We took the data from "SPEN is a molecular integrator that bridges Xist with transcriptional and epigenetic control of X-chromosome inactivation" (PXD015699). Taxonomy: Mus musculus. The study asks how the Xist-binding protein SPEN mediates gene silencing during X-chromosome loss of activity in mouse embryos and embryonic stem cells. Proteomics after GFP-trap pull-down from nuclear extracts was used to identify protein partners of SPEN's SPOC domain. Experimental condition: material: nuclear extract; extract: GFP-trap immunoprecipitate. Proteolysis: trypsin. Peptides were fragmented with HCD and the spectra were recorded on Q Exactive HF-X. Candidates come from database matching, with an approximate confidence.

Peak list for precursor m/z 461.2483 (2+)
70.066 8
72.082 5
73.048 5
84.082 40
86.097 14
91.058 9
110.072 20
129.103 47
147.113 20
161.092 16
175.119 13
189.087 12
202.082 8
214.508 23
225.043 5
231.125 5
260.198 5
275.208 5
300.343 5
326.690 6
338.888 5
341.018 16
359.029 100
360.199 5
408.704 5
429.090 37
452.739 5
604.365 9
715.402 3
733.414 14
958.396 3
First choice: STESELKK
Certainty: 98%
Modifications: none; Elemental formula: C38H68N10O16; Monoisotopic mass: 920.4815 Da; Precursor mass error: +0.6 ppm; Matched intensity: 39%; Bond coverage: 4 of 7; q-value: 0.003; Protein match: DNA repair protein RAD50 (Rad50, P70388); Location: 714-721; Organism: Mus musculus
Fragment ions: imm. K-NH3 84.082 | imm. L/I 86.097 | y1-H2O 129.103 | y1 147.113 | a2 161.092 | b2 189.087 | y2 275.208 | precursor-NH3++ 452.739 | y5 604.365 | y6-H2O 715.402 | y6 733.414